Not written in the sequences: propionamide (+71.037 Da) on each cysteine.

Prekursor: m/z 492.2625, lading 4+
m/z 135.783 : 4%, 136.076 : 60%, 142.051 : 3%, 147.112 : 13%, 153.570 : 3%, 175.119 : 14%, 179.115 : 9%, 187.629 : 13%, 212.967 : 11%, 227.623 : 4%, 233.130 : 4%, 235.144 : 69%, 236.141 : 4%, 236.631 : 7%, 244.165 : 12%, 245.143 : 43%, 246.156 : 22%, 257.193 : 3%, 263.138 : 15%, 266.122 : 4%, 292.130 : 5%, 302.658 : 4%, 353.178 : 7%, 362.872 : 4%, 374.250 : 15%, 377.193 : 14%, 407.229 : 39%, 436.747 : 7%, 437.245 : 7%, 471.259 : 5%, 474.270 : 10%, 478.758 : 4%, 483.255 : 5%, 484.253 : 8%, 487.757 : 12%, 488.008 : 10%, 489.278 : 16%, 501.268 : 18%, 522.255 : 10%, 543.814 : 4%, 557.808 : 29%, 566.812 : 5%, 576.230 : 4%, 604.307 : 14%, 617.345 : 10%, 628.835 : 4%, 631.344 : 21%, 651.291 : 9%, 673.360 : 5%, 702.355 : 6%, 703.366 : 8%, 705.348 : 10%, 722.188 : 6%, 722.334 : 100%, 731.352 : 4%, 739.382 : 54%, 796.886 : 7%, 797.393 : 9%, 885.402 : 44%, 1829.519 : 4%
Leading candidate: LPRPHRDELFTDDKAR 0.99
Modified residues: none
Chemical formula: C85H136N28O26
Calculated mass: 1965.0181 Da
Source protein: Carnitine O-palmitoyltransferase 2, mitochondrial (CPT2, Q2KJB7)
Location: 226-241
Order not fixed by the main ion series: L1-D7
Fragment assignments:
m/z 135.783 : 4% <n/a>, 136.076 : 60% <n/a>, 142.051 : 3% <n/a>, 147.112 : 13% <n/a>, 153.570 : 3% <n/a>, 175.119 : 14% <y_1>, 179.115 : 9% <y_3-NH3^2>, 187.629 : 13% <y_3^2>, 212.967 : 11% <n/a>, 227.623 : 4% <n/a>, 233.130 : 4% <n/a>, 235.144 : 69% <n/a>, 236.141 : 4% <y_4-H2O^2>, 236.631 : 7% <y_4-NH3^2>, 244.165 : 12% <n/a>, 245.143 : 43% <y_4^2>, 246.156 : 22% <y_2>, 257.193 : 3% <n/a>, 263.138 : 15% <n/a>, 266.122 : 4% <n/a>, 292.130 : 5% <n/a>, 302.658 : 4% <y_5^2>, 353.178 : 7% <y_6^2>, 362.872 : 4% <n/a>, 374.250 : 15% <y_3>, 377.193 : 14% <n/a>, 407.229 : 39% <n/a>, 436.747 : 7% <b_7^2>, 437.245 : 7% <b_7^2 isotope>, 471.259 : 5% <n/a>, 474.270 : 10% <n/a>, 478.758 : 4% <n/a>, 483.255 : 5% <y_8^2>, 484.253 : 8% <n/a>, 487.757 : 12% <p-H2O^4>, 488.008 : 10% <p-NH3^4>, 489.278 : 16% <y_4>, 501.268 : 18% <b_8^2>, 522.255 : 10% <n/a>, 543.814 : 4% <n/a>, 557.808 : 29% <b_9^2>, 566.812 : 5% <n/a>, 576.230 : 4% <n/a>, 604.307 : 14% <y_5>, 617.345 : 10% <n/a>, 628.835 : 4% <n/a>, 631.344 : 21% <b_10^2>, 651.291 : 9% <n/a>, 673.360 : 5% <b_11-NH3^2>, 702.355 : 6% <n/a>, 703.366 : 8% <n/a>, 705.348 : 10% <y_6>, 722.188 : 6% <n/a>, 722.334 : 100% <n/a>, 731.352 : 4% <n/a>, 739.382 : 54% <b_12^2>, 796.886 : 7% <b_13^2>, 797.393 : 9% <b_13^2 isotope>, 885.402 : 44% <n/a>, 1829.519 : 4% <n/a>
Probable co-eluting peptide: VYAEDPYK [z=2] - y_1 147.112, b_2 263.138, y_3 407.229, y_4 522.255, y_6 722.334, y_7 885.402

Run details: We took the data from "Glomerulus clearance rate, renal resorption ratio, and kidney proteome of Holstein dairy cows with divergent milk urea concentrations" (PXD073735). Sample source (organism): Bos taurus. Experimental condition: strain: German Holstein; material: kidney cortex and medulla; medium: total mixed ration, 15% crude protein. The peptides result from digestion with trypsin. Recorded on Q Exactive HF.